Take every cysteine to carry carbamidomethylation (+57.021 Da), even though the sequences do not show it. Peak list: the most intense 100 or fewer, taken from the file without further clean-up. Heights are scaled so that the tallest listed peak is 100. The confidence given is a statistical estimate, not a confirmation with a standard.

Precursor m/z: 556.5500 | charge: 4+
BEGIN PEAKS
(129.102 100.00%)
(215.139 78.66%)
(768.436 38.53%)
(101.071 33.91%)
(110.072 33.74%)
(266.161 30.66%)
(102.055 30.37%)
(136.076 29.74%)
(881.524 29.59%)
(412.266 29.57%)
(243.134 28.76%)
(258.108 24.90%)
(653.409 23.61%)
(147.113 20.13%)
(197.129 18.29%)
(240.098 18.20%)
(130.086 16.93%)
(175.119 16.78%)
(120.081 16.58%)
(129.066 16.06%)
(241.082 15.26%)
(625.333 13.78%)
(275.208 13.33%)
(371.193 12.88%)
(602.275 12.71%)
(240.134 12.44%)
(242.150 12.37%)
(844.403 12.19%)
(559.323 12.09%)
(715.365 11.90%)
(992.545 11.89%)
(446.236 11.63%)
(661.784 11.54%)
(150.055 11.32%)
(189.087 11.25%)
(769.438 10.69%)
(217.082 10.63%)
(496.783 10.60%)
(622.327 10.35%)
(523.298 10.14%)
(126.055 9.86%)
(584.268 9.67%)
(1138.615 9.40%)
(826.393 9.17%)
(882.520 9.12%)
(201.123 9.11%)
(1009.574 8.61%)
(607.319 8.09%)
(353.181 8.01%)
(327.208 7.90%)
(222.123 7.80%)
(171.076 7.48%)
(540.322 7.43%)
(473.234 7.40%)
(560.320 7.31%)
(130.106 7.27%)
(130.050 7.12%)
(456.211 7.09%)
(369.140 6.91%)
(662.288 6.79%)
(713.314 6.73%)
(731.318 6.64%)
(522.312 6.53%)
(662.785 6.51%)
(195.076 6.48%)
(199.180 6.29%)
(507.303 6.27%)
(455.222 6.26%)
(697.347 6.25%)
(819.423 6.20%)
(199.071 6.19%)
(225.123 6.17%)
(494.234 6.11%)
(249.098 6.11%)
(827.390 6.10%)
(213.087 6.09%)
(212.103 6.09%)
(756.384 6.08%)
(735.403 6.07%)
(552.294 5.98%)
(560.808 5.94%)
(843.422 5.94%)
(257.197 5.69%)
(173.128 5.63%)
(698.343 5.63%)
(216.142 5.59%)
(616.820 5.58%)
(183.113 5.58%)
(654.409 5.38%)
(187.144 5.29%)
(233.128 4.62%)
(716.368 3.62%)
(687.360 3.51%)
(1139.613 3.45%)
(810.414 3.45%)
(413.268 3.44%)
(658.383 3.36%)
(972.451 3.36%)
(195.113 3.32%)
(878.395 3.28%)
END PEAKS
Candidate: LESEKQELQEQLDLQHKK [0.90]
Elemental formula: C95H159N27O34
Precursor mass error: +7.5 ppm
Intensity explained: 58%
Taxon: Homo sapiens
Precursor neutral mass: 2222.171 Da
Annotation: 147.113 y1 | 275.208 y2 | 412.266 y3 | 540.322 y4 | 653.409 y5 | 327.208 y5++ | 768.436 y6 | 881.524 y7 | 1009.574 y8 | 1138.615 y9 | 243.134 b2 | 715.365 b6 | 844.403 b7 | 129.102 y1-H2O | 130.086 y1-NH3 | 257.197 y2-H2O | 522.312 y4-H2O | 523.298 y4-NH3 | 992.545 y8-NH3 | 496.783 y8-NH3++ | 560.808 y9-H2O++ | 625.333 y10-NH3++ | 810.414 y13-NH3++ | 225.123 b2-H2O | 697.347 b6-H2O | 826.393 b7-H2O | 215.139 a2 | 552.294 parent-NH3++++ | 353.181 internal QEL-H2O | 371.193 internal QEL | 473.234 internal SEKQ | 494.234 internal DLQH | 507.303 internal LQHK | 101.071 imm(Q) | 102.055 imm(E) | 110.072 imm(H) | 130.106 y1-H2O 13C | 216.142 a2 13C | 413.268 y3 13C | 654.409 y5 13C | 716.368 b6 13C | 769.438 y6 13C | 827.390 b7-H2O 13C | 882.520 y7 13C | 1139.613 y9 13C

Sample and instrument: Species of origin: Homo sapiens. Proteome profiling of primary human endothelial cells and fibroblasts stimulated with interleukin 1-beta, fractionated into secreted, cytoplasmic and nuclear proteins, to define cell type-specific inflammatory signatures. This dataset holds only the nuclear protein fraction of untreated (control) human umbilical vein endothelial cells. Sample details: strain: primary human umbilical vein endothelial cells (HUVEC); material: cells; extract: nuclear protein fraction; treatment: untreated control; method: Q Exactive, data-dependent label-free. Enzymatic digestion was performed using trypsin. Fragmentation | HCD.